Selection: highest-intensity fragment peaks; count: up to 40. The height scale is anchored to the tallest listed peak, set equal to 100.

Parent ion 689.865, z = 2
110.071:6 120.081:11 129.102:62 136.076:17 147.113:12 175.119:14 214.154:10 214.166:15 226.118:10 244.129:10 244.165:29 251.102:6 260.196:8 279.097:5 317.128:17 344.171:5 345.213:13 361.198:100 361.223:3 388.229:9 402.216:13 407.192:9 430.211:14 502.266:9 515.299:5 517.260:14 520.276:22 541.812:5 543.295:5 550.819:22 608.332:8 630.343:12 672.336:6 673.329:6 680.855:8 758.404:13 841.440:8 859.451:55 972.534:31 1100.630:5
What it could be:
1) YDKLTQLGDTPK - 0.99
Share of listed intensity explained: 59%
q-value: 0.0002
Measured neutral mass: 1377.715 Da
Residues whose order the peaks leave open: G8-D9
Fragment assignments:
y1-H2O: 129.102
y8: 859.451
y9: 972.534
y2: 244.165
y10(2+): 550.819
b4: 520.276
Y immonium: 136.076
y5: 517.260
y7: 758.404
y3: 345.213
y1: 147.113
y6: 630.343
internal-DK: 244.129
b4-H2O: 502.266
b3: 407.192
y8-H2O: 841.440
precursor-H2O(2+): 680.855
y11(2+): 608.332
a2: 251.102
y10: 1100.630
b2: 279.097
y10-H2O(2+): 541.812

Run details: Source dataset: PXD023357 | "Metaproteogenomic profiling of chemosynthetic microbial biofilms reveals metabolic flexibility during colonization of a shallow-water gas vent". Sample conditions: organism: microbial mat metagenome (Epsilon- and Gammaproteobacteria); material: filamentous microbial biofilm; setting: shallow-water marine gas vent, about 3 m depth; extract: total protein, Laemmli buffer and urea, in-gel trypsin digest; method: label-free nanoLC-MS/MS, C18, Q Exactive HF, data-dependent acquisition. Protease for the digest: trypsin.